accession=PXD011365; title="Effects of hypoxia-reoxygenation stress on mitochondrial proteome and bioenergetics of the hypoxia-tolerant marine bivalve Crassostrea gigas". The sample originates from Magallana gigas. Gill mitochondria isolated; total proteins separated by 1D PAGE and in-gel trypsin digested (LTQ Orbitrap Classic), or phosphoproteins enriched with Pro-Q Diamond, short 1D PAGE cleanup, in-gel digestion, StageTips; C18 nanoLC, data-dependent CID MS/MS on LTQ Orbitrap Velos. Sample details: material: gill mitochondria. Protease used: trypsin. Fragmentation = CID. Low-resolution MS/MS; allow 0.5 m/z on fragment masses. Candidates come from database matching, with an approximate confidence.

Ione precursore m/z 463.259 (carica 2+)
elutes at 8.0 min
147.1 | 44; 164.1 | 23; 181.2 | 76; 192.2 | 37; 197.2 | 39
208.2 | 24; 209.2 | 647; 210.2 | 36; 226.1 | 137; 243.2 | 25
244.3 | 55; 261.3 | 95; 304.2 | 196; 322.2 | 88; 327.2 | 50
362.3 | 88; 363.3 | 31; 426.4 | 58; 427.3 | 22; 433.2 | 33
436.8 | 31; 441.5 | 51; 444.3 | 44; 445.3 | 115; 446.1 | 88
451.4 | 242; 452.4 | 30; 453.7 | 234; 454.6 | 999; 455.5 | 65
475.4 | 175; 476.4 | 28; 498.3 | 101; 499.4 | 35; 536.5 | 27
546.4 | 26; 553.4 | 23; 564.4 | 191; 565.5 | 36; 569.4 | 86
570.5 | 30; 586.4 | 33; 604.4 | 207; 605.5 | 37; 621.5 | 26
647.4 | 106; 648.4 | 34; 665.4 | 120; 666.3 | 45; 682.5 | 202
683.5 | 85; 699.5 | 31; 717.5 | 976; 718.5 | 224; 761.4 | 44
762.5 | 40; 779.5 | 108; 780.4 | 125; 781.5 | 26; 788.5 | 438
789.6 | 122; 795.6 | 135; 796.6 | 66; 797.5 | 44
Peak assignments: 454.6 is prec-H2O 2+; 717.5 is y_6; 209.2 is b_2; 788.5 is y_7; 451.4 is b_4; 718.5 is y_6 iso1; 604.4 is y_5; 304.2 is b_3-H2O; 564.4 is b_5; 475.4 is y_4; 789.6 is y_7 iso1; 665.4 is b_6; 779.5 is b_7; 647.4 is b_6-H2O; 261.3 is y_2; 362.3 is y_3; 322.2 is b_3; 181.2 is a_2; 244.3 is y_2-NH3; 666.3 is b_6 iso1; 761.4 is b_7-H2O; 147.1 is y_1; 605.5 is y_5 iso1; 565.5 is b_5 iso1; 648.4 is b_6-H2O iso1; 586.4 is y_5-H2O; 433.2 is b_4-H2O; 699.5 is y_6-H2O; 363.3 is y_3 iso1; 452.4 is b_4 iso1; 476.4 is y_4 iso1; 546.4 is b_5-H2O; 243.2 is y_2-H2O
Ranking: {"HALEITNK": 0.99}
Modifications: none
Calculated mass: 924.5029 Da
Intensity explained: 73%
Cleavages seen: 7 of 7
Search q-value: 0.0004